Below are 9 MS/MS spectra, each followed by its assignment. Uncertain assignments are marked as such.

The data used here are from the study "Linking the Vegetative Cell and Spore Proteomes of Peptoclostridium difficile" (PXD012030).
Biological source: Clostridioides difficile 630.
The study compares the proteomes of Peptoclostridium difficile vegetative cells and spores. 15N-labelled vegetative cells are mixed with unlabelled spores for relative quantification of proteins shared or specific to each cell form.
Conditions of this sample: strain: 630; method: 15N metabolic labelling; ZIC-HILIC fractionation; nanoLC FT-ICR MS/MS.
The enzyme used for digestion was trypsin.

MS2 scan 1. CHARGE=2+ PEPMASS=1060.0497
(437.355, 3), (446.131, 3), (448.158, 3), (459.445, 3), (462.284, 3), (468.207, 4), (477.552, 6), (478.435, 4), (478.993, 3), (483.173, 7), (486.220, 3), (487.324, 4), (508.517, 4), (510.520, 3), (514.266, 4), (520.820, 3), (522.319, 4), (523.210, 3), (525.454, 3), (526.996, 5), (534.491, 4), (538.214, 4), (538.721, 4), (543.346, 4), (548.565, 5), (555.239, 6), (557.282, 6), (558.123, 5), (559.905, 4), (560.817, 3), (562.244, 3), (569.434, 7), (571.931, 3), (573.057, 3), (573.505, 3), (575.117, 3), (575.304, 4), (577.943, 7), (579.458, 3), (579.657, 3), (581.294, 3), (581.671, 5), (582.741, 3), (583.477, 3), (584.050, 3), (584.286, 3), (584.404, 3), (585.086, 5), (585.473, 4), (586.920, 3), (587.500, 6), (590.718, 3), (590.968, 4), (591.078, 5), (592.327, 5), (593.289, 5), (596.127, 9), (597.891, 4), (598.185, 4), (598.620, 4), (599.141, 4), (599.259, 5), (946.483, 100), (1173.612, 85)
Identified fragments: y4 487.32, b8 946.48, b10 +NI 1173.61, int. EELN 486.22
Interpretation: VYQIAEELNISNEELINK - 60%

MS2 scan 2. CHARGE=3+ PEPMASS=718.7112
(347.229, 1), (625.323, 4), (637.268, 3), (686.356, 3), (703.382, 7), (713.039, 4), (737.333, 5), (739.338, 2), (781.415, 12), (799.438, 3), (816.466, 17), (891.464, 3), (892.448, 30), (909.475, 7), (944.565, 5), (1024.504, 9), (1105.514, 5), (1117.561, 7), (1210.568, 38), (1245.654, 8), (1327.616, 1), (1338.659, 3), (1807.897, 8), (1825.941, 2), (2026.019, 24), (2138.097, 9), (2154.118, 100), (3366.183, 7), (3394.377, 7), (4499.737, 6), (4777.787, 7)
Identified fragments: y3 +LSK 347.23, y5 +YD 625.32, y7 +GV 781.42, y8 +Q 909.48, y9 +D 1024.50, y11 +GE 1210.57, y12 +K 1338.66, y16 1825.94, y18 +AE 2026.02, b6 703.38, b7 +I 816.47, b8 +K 944.57, b11 +GED 1245.65, b16 1807.90, y8-H2O 891.46, y8-NH3 892.45, b6-NH3 686.36, b7-NH3 799.44, precursor-NH3+++ 713.04, precursor 2154.12
Interpretation: KAENFIIKGEDQGVYDLSK - 99%

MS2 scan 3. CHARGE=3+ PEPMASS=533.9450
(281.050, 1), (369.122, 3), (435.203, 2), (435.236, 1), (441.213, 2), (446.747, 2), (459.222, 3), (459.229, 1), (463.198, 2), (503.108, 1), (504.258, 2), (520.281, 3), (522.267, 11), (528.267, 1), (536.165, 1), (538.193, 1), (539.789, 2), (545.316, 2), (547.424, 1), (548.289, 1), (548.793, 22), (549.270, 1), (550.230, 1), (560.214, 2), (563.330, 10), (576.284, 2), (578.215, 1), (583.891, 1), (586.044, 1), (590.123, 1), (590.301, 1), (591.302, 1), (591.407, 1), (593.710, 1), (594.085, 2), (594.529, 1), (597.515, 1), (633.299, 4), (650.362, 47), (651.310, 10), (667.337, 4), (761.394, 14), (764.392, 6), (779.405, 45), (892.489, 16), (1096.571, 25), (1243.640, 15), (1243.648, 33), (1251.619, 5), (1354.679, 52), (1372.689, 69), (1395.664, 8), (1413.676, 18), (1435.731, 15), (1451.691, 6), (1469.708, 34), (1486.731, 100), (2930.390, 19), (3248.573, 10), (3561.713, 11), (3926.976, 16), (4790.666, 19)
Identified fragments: y4 563.33, y5 +S 650.36, y6 +E 779.41, y7 +I 892.49, y7++ 446.75, y8++ +F 520.28, y9 +G 1096.57, y9++ 548.79, y10 +F 1243.65, y11 +E 1372.69, y12 +N 1486.73, y4-H2O 545.32, y6-H2O 761.39, y9-H2O++ 539.79, y11-H2O 1354.68, y12-NH3 1469.71, precursor-NH3+++ 528.27, int. SPYR 504.26
Interpretation: INEFGFIESPYRK - 99%

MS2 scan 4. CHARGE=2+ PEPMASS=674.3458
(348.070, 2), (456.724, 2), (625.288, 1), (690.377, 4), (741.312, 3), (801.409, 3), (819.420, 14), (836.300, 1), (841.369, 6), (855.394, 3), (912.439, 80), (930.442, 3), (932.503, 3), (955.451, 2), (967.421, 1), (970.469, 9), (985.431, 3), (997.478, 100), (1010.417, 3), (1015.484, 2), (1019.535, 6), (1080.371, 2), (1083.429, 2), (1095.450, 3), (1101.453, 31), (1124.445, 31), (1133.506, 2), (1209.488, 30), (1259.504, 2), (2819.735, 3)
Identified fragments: y6 690.38, y7 +E 819.42, y8 +I 932.50, y9 +S 1019.54, y7-H2O 801.41, b9-H2O 955.45
Interpretation: EAQSIESVESLR - 90%

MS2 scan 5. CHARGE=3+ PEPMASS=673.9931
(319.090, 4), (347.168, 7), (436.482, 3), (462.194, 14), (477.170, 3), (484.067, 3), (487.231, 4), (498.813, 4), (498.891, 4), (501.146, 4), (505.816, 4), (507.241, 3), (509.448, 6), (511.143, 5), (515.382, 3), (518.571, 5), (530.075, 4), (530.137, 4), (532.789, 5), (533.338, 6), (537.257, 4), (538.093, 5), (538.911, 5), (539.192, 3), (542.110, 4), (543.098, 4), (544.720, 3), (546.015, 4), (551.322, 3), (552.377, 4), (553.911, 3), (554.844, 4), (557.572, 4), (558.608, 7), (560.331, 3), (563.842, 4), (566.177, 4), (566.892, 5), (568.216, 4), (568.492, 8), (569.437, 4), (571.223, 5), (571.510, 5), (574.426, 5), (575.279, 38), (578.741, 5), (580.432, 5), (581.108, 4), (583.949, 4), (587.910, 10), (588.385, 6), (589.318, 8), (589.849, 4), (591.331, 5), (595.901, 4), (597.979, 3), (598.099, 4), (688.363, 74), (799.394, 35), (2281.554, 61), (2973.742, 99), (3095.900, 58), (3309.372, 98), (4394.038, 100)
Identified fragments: y3 +DGR 347.17, y4 +D 462.19, y5 +L 575.28, y6 +I 688.36, y7-NH3 799.39
Interpretation: AHEDVFNMFLQILDDGR - 90%

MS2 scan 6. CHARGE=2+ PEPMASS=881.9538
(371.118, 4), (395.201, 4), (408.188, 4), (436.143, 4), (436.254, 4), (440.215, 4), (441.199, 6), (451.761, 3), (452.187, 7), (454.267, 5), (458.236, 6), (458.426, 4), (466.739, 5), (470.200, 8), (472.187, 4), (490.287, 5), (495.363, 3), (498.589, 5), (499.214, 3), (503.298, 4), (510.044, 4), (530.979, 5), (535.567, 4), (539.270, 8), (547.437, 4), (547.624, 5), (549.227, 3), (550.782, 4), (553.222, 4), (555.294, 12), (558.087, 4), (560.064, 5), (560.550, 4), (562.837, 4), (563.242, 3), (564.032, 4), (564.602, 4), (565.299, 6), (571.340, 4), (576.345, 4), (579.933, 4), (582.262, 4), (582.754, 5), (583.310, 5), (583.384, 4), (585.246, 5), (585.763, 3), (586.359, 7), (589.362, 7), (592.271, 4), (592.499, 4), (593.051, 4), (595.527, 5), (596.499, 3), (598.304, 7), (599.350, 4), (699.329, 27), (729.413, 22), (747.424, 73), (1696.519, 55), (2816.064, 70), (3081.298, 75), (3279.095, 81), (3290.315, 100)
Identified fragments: y4 490.29, y5 +V 589.36, y7 +GT 747.42, y5-H2O 571.34, y7-H2O 729.41, b4-H2O 440.22, b4-NH3 441.20
Interpretation: NTIEVTKDDGTVETIK - 60%

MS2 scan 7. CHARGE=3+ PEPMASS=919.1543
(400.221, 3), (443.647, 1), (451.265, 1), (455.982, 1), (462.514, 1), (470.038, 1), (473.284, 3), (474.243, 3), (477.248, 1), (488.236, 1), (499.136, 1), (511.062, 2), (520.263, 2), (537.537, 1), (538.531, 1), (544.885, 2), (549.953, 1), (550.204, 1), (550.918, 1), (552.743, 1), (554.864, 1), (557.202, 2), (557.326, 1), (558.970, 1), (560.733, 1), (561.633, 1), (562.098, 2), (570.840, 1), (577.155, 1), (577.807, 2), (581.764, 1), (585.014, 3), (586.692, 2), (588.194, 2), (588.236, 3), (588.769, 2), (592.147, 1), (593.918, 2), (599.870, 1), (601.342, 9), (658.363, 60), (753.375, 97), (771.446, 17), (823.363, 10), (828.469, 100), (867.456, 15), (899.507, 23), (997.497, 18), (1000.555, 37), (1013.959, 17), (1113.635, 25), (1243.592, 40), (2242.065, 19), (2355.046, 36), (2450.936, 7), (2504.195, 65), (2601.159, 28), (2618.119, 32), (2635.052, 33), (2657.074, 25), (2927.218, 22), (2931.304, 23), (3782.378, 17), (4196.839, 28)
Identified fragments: y4 473.28, y5 +Q 601.34, y6 +G 658.36, y7 +L 771.45, y8 +G 828.47, y9 +A 899.51, y10 +T 1000.56, y11 +L 1113.64, y11++ 557.33, b4 400.22, int. PDM(ox)ID 588.24
Interpretation: ANITPDM(ox)IDESLLGGVLTAGLGQNIAR - 90%

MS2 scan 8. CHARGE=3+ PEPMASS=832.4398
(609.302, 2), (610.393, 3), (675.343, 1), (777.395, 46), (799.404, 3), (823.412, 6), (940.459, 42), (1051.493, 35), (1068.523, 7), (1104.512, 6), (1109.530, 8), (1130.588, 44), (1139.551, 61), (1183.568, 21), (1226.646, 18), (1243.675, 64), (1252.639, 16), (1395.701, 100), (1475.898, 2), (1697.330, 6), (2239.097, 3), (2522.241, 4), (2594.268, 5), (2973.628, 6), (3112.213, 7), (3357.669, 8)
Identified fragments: y4 609.30, y6 +PA 777.40, y7 +Y 940.46, y8 +Q 1068.52, y9 +A 1139.55, y10 +I 1252.64, b6 610.39, b11 1130.59, b12 +L 1243.68, y8-NH3 1051.49, b12-NH3 1226.65
Interpretation: LLAQALGANYDLIAQYPAWEFK - 90%

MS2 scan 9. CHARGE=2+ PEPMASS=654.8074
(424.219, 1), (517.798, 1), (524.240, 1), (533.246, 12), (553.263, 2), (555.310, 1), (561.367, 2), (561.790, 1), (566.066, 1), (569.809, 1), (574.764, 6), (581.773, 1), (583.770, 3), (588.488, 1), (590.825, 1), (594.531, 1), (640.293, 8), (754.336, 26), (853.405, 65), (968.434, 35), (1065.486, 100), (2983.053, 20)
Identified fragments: y3 +NYK 424.22, y4 +E 553.26, y5 +S 640.29, y6 +N 754.34, y7 +V 853.41, y8 +D 968.43, y9 +P 1065.49, y9++ 533.25, y10++ +T 583.77, y9-H2O++ 524.24, y10-H2O++ 574.76
Interpretation: AATPDVNSENYK - 99%